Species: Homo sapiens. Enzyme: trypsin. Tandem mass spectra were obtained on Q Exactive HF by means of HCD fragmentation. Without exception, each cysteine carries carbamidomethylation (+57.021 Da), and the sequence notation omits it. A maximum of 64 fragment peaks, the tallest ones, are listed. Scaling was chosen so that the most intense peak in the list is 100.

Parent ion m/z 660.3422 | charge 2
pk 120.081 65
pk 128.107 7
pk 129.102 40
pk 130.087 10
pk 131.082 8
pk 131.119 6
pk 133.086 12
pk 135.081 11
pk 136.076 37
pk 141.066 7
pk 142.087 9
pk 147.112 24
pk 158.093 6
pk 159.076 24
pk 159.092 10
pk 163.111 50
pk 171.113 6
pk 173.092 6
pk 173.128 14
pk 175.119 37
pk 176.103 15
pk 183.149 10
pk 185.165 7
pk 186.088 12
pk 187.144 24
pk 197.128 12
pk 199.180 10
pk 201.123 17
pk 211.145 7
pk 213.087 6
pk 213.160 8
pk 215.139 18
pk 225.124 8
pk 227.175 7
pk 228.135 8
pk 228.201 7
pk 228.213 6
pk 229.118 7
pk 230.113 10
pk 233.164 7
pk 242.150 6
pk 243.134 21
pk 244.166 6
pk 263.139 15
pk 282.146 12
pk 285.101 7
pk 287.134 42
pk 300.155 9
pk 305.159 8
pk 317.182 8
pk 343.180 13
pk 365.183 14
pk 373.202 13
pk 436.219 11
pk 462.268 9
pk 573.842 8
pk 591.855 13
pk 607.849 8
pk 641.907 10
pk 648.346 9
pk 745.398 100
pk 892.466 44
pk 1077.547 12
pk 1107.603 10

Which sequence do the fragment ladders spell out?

Neutral mass 1318.670 Da (precursor m/z 660.3422, 2+).

y series, C-terminal residue first, counted from water plus a proton (19.018):
y1 175.119: +156.101 = R
y 462.268: +287.149 = a gap that fits M + R (order open)
y 648.346: +186.078 = W
y 745.398: +97.052 = P
y 892.466: +147.068 = F
y 1077.547: +185.081 = a gap that fits A + N, or G + Q (order open)
Step from the final y ion to the whole peptide (MH+): 242.13 = a gap that fits E + L/I, or K + N (order open)

b series, reading in from the N-terminus, initial value a proton (1.007):
b1 142.087: +141.080 = V with the terminal +42.01
b2 243.134: +101.047 = T
b3 300.155: +57.021 = G

The complement of y 892.466 lies 128.06 from b 300.155: Q

Together the steps give (+42.01)-VTGQFPW<287.149>R, with each open stretch written as its mass.

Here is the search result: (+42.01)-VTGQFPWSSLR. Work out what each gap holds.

The gap of 287.149 is SSL, calculated 287.148.
Peptide mass: 1318.667 Da (calculated).

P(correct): 85%
Assigned peaks: 175.119 [y1]; 462.268 [y4]; 648.346 [y5]; 745.398 [y6]; 373.202 [y6++]; 892.466 [y7]; 1077.547 [y9]; 142.087 [b1]; 243.134 [b2]; 300.155 [b3]; 158.093 [y1-NH3]; 225.124 [b2-H2O]; 282.146 [b3-H2O]; 215.139 [a2]; 287.134 [int. TGQ]; 120.081 [imm F]; 159.092 [imm W]